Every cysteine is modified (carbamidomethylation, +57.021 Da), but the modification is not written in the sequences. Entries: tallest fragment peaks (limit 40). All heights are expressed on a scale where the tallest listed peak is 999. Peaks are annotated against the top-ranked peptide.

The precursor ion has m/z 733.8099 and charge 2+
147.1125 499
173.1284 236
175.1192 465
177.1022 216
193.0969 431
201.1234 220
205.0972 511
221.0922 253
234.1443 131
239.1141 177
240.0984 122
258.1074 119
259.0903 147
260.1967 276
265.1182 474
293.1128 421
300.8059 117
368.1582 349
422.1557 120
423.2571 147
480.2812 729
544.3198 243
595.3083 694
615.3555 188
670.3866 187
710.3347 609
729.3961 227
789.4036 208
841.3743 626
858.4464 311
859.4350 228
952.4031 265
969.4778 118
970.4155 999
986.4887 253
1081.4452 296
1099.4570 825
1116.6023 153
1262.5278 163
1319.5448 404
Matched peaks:
- y1, 147.1125
- y2, 260.1967
- y3, 423.2571
- y4, 480.2812
- y5, 595.3083
- y6, 710.3347
- y7, 841.3743
- y8, 970.4155
- y9, 1099.4570
- y10, 1262.5278
- y11, 1319.5448
- b2, 205.0972
- b3, 368.1582
- y8-18, 952.4031
- y9-18, 1081.4452
- a2, 177.1022
- int(GY-28), 193.0969
- int(GY), 221.0922
- int(EE), 259.0903
- int(YE-28), 265.1182
- int(YE), 293.1128
- int(YEE), 422.1557
Shortlist:
1) FGYEEMDN(deam)GYLK (prob. 0.99)
Modifications: deamidation on N8; Elemental formula: C66H91N13O23S; Mass error: -1.3 ppm; Matched intensity: 72%; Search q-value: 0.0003; Source protein: Peroxisomal acyl-coenzyme A oxidase 1 (Acox1, P07872); Taxon: Rattus norvegicus; Order not shown by the fragments: none

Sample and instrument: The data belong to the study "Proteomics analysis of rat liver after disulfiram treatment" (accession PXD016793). The sample was prepared from Rattus norvegicus. The sample: strain: Sprague-Dawley; material: liver; treatment: none (standard diet alone); dose: 0 mg/kg body weight; medium: standard diet; time: 12 weeks. The peptides come from proteins digested with trypsin. Instrument and fragmentation method: Q Exactive, HCD.